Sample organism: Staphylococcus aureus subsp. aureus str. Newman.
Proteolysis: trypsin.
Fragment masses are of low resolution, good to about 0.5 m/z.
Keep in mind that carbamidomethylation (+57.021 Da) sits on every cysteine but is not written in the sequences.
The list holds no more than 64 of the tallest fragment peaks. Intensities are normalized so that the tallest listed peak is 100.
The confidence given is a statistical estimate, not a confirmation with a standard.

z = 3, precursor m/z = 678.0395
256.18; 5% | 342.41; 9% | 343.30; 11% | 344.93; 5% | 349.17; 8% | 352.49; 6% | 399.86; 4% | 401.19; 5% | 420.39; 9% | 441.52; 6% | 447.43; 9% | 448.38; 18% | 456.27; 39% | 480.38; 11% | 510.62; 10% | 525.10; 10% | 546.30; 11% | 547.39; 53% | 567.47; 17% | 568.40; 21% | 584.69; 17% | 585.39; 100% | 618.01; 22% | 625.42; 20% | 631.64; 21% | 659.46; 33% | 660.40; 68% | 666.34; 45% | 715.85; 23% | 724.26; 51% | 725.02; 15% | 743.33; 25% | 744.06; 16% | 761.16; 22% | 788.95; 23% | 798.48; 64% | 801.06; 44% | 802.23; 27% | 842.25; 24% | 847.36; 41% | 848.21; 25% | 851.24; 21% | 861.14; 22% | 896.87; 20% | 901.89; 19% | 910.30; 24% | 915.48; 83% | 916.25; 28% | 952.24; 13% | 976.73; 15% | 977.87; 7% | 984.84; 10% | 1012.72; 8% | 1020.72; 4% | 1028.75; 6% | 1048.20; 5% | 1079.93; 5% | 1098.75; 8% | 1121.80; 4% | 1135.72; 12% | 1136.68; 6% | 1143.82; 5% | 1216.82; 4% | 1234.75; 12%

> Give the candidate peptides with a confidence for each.
K[Label:13C(6)15N(2)]VLVVTENEDVNVELSAR[Label:13C(6)15N(4)]
Posterior probability: 99%
Alternatives: -

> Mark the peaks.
{"256.18": "y2", "343.30": "y3", "349.17": "b3", "399.86": "y7²⁺", "420.39": "a4", "448.38": "b4", "456.27": "y4", "510.62": "b9²⁺", "547.39": "b5", "568.40": "b10²⁺ or y5-NH3", "585.39": "y5", "618.01": "b11²⁺", "724.26": "b13²⁺", "743.33": "y13²⁺", "788.95": "b14²⁺", "798.48": "y7", "842.25": "y15²⁺", "915.48": "b17-H2O²⁺", "1012.72": "y9", "1020.72": "b9", "1135.72": "b10", "1136.68": "b10 13C", "1216.82": "b11-H2O", "1234.75": "b11"}